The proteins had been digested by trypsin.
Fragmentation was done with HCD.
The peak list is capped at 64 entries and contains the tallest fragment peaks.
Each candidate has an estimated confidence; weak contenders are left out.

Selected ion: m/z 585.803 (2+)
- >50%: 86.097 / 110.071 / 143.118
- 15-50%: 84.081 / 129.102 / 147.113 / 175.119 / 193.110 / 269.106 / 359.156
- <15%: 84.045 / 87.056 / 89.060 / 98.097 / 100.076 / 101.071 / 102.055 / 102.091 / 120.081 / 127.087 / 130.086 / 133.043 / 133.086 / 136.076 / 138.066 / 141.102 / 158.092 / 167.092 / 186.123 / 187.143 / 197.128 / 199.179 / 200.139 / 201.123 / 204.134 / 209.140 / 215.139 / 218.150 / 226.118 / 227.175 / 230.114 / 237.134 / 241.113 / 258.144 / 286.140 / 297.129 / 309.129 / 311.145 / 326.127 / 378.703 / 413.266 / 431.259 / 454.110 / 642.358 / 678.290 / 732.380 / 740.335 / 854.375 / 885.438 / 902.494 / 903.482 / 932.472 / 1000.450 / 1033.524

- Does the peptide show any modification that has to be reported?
  No modification to report.

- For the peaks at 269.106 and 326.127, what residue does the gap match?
  The spacing comes out at 57.021. That corresponds to glycine (G), residue mass 57.021.

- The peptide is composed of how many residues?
  It has 11 residues.

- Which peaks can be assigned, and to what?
  147.113 -> y1 +K, 218.150 -> y2 +A, 431.259 -> y4 +NV, 732.380 -> y7 +TAE, 902.494 -> y9 +GI, 1033.524 -> y10 +M, 269.106 -> b2 +HM, 326.127 -> b3 +G, 740.335 -> b7, 854.375 -> b8 +N, 129.102 -> y1-H2O, 130.086 -> y1-NH3, 200.139 -> y2-H2O, 201.123 -> y2-NH3, 241.113 -> a2, 84.045 -> imm. E-H2O, 84.081 -> imm. K-NH3, 86.097 -> imm. L/I, 87.056 -> imm. N, 102.055 -> imm. E, 110.071 -> imm. H

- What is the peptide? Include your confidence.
  HMGITAENVAK, probability 0.99

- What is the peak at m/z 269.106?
  m/z 269.106 is labelled b2, which refers to the first 2 residues (HM), charge 1+.

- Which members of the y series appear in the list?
  y1, y2, y4, y7, y9 and y10.

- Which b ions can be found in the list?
  b2, b3, b7 and b8.

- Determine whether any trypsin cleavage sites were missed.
  None were missed.